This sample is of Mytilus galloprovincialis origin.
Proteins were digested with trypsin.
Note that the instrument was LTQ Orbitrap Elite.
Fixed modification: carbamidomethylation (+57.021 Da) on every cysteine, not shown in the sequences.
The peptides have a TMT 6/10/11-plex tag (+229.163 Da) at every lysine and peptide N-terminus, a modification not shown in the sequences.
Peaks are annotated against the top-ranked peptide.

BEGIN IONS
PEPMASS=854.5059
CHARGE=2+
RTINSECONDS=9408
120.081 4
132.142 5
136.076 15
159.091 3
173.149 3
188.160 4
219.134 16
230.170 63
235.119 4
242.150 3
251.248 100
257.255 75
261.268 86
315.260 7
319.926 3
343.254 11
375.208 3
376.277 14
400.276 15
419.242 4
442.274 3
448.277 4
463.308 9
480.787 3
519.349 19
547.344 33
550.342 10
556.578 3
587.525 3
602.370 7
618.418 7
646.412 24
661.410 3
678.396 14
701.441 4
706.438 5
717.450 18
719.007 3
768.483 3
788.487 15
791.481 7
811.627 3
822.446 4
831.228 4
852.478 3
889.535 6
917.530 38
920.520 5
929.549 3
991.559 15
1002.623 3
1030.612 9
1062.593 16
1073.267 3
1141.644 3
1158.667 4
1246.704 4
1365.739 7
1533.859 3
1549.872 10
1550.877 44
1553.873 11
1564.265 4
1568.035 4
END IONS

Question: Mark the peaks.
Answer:
120.081  imm. F
230.170  tag ion
242.150  int(VAA)
315.260  a1
343.254  b1
376.277  y1
400.276  b2
463.308  y2
519.349  a3
547.344  b3
550.342  y3
618.418  a4
646.412  b4
678.396  y4
717.450  b5
788.487  b6
791.481  y5
889.535  a7
917.530  b7
920.520  y6
991.559  y7
1002.623  a8
1030.612  b8
1062.593  y8
1141.644  b9-NH3
1158.667  b9

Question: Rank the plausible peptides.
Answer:
1. LGFVAAEIQSSK - 99%

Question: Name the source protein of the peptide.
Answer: Myosin heavy chain 6/7 (MGAL_10B051510, A0A8B6GIC2), residues 42 to 53.

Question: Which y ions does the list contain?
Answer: y1, y2, y3, y4, y5, y6, y7 and y8.

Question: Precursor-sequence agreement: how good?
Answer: The mass error is 0.0 ppm, as the calculated m/z is 854.5059.

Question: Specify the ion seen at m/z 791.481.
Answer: The peak at m/z 791.481 is assigned to y5, which represents the last 5 residues (IQSSK), charge 1+.